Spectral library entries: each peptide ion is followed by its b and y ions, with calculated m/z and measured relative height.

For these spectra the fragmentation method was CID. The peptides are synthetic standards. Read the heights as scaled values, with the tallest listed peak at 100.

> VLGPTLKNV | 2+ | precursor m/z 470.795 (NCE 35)
- 213.160 | 28 "b2"
- 232.129 | 5 "y2"
- 270.181 | 7 "b3"
- 336.208 | 5 "y6(2+)"
- 360.224 | 5 "y3"
- 364.719 | 18 "y7(2+)"
- 412.255 | 10 "b8(2+)"
- 421.261 | 11 "y8(2+)"
- 574.356 | 2 "y5"
- 581.366 | 6 "b6"
- 671.409 | 13 "y6"
- 709.461 | 10 "b7"
- 728.430 | 100 "y7"
- 823.504 | 7 "b8"
- 841.514 | 5 "y8"

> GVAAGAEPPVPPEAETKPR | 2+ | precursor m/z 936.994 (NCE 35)
- 400.267 | 1 "y3"
- 427.230 | 2 "b6"
- 501.314 | 4 "y4"
- 512.775 | 4 "y9(2+)"
- 556.273 | 10 "b7"
- 610.835 | 2 "y11(2+)"
- 630.357 | 1 "y5"
- 653.325 | 1 "b8"
- 659.362 | 67 "y12(2+)"
- 701.394 | 3 "y6"
- 723.883 | 1 "y13(2+)"
- 750.378 | 2 "b9"
- 759.402 | 2 "y14(2+)"
- 787.912 | 2 "y15(2+)"
- 823.431 | 5 "y16(2+)"
- 830.437 | 2 "y7"
- 849.446 | 27 "b10"
- 858.949 | 5 "y17(2+)"
- 908.484 | 2 "y18(2+)"
- 927.489 | 28 "y8"
- 1024.542 | 66 "y9"
- 1123.611 | 1 "y10"
- 1172.595 | 1 "b13"
- 1220.663 | 8 "y11"
- 1317.716 | 100 "y12"
- 1372.674 | 1 "b15"
- 1446.759 | 5 "y13"
- 1517.796 | 1 "y14"
- 1574.817 | 2 "y15"
- 1601.817 | 2 "b17"

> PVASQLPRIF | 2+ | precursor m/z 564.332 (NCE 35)
- 197.128 | 17 "b2"
- 268.166 | 13 "b3"
- 279.170 | 2 "y2"
- 355.198 | 9 "b4"
- 425.251 | 24 "b8(2+)"
- 430.753 | 5 "y7(2+)"
- 435.271 | 7 "y3"
- 466.272 | 5 "y8(2+)"
- 481.793 | 44 "b9(2+)"
- 483.256 | 21 "b5"
- 515.806 | 5 "y9(2+)"
- 532.324 | 97 "y4"
- 596.340 | 31 "b6"
- 645.408 | 36 "y5"
- 693.393 | 3 "b7"
- 773.467 | 19 "y6"
- 849.494 | 4 "b8"
- 860.499 | 36 "y7"
- 931.536 | 100 "y8"
- 962.578 | 1 "b9"
- 1030.604 | 5 "y9"

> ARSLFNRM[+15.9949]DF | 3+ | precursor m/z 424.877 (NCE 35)
- 166.086 | 16 "y1"
- 228.146 | 2 "b2"
- 281.113 | 5 "y2"
- 288.169 | 14 "b5(2+)"
- 315.178 | 4 "b3"
- 345.190 | 5 "b6(2+)"
- 349.650 | 9 "y5(2+)"
- 428.262 | 4 "b4"
- 496.758 | 17 "b8(2+)"
- 554.272 | 100 "b9(2+)"
- 575.330 | 6 "b5"
- 584.250 | 8 "y4"
- 698.293 | 21 "y5"

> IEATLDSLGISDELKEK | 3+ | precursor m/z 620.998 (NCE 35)
- 243.134 | 9 "b2"
- 314.171 | 1 "b3"
- 609.832 | 2 "y11(2+)"
- 667.346 | 5 "y12(2+)"
- 723.888 | 6 "y13(2+)"
- 774.412 | 13 "y14(2+)"
- 809.930 | 100 "y15(2+)"
- 874.452 | 17 "y16(2+)"

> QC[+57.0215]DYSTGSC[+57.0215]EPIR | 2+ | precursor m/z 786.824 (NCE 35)
- 288.203 | 1 "y2"
- 289.096 | 4 "b2"
- 385.256 | 50 "y3"
- 404.123 | 3 "b3"
- 503.735 | 2 "y9(2+)"
- 514.298 | 23 "y4"
- 567.187 | 9 "b4"
- 585.266 | 5 "y10(2+)"
- 642.780 | 3 "y11(2+)"
- 654.219 | 7 "b5"
- 674.329 | 31 "y5"
- 722.795 | 6 "y12(2+)"
- 755.266 | 15 "b6"
- 761.361 | 36 "y6"
- 812.288 | 1 "b7"
- 818.383 | 86 "y7"
- 899.320 | 2 "b8"
- 919.430 | 76 "y8"
- 1006.462 | 100 "y9"
- 1059.351 | 2 "b9"
- 1169.526 | 18 "y10"
- 1188.393 | 10 "b10"
- 1284.552 | 23 "y11"
- 1285.446 | 9 "b11"
- 1398.530 | 6 "b12"

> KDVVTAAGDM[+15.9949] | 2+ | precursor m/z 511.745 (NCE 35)
- 166.053 | 13 "y1"
- 244.129 | 6 "b2"
- 281.080 | 7 "y2"
- 338.102 | 56 "y3"
- 343.198 | 15 "b3"
- 409.139 | 43 "y4"
- 429.222 | 1 "b9(2+)"
- 442.266 | 75 "b4"
- 480.176 | 67 "y5"
- 543.314 | 39 "b5"
- 581.224 | 74 "y6"
- 614.351 | 46 "b6"
- 680.292 | 15 "y7"
- 685.388 | 100 "b7"
- 742.409 | 11 "b8"
- 779.360 | 2 "y8"
- 857.436 | 21 "b9"

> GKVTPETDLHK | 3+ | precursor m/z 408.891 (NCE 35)
- 147.113 | 7 "y1"
- 186.124 | 35 "b2"
- 199.132 | 29 "y3(2+)"
- 242.150 | 6 "b5(2+)"
- 256.645 | 3 "y4(2+)"
- 284.172 | 7 "y2"
- 285.192 | 9 "b3"
- 307.169 | 61 "y5(2+)"
- 357.195 | 8 "b7(2+)"
- 386.240 | 26 "b4"
- 397.256 | 64 "y3"
- 420.217 | 100 "y7(2+)"
- 471.251 | 40 "b9(2+)"
- 483.293 | 9 "b5"
- 512.283 | 30 "y4"
- 520.275 | 51 "y9(2+)"
- 539.780 | 22 "b10(2+)"
- 612.335 | 30 "b6"
- 613.330 | 61 "y5"
- 713.383 | 1 "b7"
- 742.373 | 4 "y6"
- 828.410 | 7 "b8"
- 839.426 | 18 "y7"
- 941.494 | 2 "b9"

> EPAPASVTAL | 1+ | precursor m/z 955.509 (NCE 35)
- 403.255 | 2 "y4"
- 466.230 | 8 "b5"
- 490.287 | 6 "y5"
- 553.262 | 4 "b6"
- 652.330 | 42 "b7"
- 658.377 | 100 "y7"
- 729.414 | 23 "y8"
- 753.378 | 23 "b8"
- 824.415 | 92 "b9"
- 826.467 | 4 "y9"

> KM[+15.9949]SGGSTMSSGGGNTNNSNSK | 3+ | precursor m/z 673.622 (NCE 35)
- 234.145 | 7 "y2"
- 348.188 | 20 "y3"
- 435.220 | 33 "y4"
- 442.186 | 13 "b9(2+)"
- 468.212 | 33 "y9(2+)"
- 477.213 | 47 "b5"
- 485.702 | 7 "b10(2+)"
- 496.723 | 80 "y10(2+)"
- 514.213 | 33 "b11(2+)"
- 525.234 | 93 "y11(2+)"
- 542.724 | 40 "b12(2+)"
- 549.263 | 33 "y5"
- 564.245 | 40 "b6"
- 568.750 | 60 "y12(2+)"
- 571.234 | 53 "b13(2+)"
- 612.266 | 33 "y13(2+)"
- 628.256 | 80 "b14(2+)"
- 663.306 | 100 "y6"
- 665.292 | 40 "b7"
- 678.780 | 20 "b15(2+)"
- 728.310 | 13 "y15(2+)"
- 735.801 | 47 "b16(2+)"
- 764.353 | 73 "y7"
- 792.823 | 40 "b17(2+)"
- 796.333 | 60 "b8"
- 836.339 | 53 "b18(2+)"
- 878.396 | 60 "y8"
- 883.365 | 60 "b9"
- 893.360 | 100 "b19(2+)"
- 935.418 | 73 "y9"
- 936.876 | 67 "b20(2+)"
- 970.397 | 67 "b10"
- 992.439 | 33 "y10"
- 1027.418 | 73 "b11"
- 1049.461 | 60 "y11"
- 1084.440 | 33 "b12"
- 1136.493 | 27 "y12"
- 1141.461 | 33 "b13"
- 1223.525 | 20 "y13"
- 1255.504 | 20 "b14"